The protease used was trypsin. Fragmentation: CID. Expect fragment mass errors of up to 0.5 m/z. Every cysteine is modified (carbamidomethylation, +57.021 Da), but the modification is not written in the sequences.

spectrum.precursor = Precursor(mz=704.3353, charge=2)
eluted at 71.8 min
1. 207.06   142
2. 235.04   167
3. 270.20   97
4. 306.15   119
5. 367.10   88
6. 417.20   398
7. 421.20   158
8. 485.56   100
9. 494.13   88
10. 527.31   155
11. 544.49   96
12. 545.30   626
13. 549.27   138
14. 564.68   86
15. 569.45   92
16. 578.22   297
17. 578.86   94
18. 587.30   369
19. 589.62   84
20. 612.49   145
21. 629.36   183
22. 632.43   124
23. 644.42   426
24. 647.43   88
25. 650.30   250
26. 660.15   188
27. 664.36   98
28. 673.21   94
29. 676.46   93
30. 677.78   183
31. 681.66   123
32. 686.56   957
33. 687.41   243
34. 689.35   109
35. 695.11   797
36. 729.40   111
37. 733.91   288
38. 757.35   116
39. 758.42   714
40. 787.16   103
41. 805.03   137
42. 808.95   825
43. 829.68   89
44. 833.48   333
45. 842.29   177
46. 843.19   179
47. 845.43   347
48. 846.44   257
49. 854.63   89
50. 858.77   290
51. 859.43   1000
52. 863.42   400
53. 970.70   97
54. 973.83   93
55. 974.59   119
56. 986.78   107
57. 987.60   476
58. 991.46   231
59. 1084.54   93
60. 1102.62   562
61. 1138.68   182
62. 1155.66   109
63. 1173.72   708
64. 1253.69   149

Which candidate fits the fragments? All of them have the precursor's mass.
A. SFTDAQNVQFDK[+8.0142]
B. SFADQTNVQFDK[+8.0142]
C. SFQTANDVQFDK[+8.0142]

SFADQTNVQFDK[+8.0142], candidate B. Matches (b and y ions) = 13 for A, 20 for B and 11 for C.

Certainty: very high
Peak identities: y2 at 270.20 | y3 at 417.20 | y4 at 545.30 | y5 at 644.42 | y6 at 758.42 | y7 at 859.43 | y8 at 987.60 | y9 at 1102.62 | y10 at 1173.72 | y10^2 at 587.30 | b2 at 235.04 | b3 at 306.15 | b4 at 421.20 | b5 at 549.27 | b6 at 650.30 | b8 at 863.42 | b9 at 991.46 | b10 at 1138.68 | b11 at 1253.69 | y4-18 at 527.31 | y9-18 at 1084.54 | b8-18 at 845.43 | a2 at 207.06 | parent-18^2 at 695.11